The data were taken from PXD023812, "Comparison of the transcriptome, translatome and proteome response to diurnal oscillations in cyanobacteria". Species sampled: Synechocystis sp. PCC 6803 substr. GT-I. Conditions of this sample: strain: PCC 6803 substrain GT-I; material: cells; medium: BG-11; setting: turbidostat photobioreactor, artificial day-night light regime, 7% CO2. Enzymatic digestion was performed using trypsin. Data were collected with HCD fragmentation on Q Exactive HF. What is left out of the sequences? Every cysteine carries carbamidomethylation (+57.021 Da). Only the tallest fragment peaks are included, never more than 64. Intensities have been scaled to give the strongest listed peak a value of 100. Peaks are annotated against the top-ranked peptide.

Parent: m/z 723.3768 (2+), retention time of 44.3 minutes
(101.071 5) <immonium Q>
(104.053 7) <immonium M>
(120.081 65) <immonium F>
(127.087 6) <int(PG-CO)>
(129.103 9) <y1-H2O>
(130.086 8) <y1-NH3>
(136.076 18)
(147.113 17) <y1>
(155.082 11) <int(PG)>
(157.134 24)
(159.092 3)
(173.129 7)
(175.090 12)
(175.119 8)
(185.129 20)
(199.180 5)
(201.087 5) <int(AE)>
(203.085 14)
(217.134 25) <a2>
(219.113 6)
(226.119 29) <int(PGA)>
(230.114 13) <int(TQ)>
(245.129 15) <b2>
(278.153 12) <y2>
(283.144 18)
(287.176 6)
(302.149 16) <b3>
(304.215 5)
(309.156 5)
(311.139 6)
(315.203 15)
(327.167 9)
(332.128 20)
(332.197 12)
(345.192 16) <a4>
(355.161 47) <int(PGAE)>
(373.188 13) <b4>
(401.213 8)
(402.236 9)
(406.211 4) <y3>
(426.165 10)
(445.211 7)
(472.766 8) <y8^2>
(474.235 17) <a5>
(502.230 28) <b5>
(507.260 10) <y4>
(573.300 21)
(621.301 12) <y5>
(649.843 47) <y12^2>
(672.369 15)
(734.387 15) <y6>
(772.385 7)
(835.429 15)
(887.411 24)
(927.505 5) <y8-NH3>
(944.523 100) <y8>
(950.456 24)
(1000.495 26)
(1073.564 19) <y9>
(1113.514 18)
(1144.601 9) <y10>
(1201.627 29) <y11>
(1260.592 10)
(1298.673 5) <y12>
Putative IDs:
1. FPGAEPILNTQMK | very high
Modified residues: none
Elemental formula: C65H104N16O19S
Calculated mass: 1444.7384 Da
Error: +0.4 ppm
Intensity explained: 60%
Bonds covered: 11 of 12
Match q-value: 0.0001
Taxon: Synechocystis sp.
Order not fixed by the main ion series: P6-I7
Probable co-eluting peptide: LAFYDYVGNSPAK, 2+, precursor 722.86. Ions: 185.129 b2 | 315.203 y3 | 332.197 b3 | 402.236 y4 | 573.300 y6 | 672.369 y7 | 835.429 y8 | 950.456 y9 | 1113.514 y10 | 1260.592 y11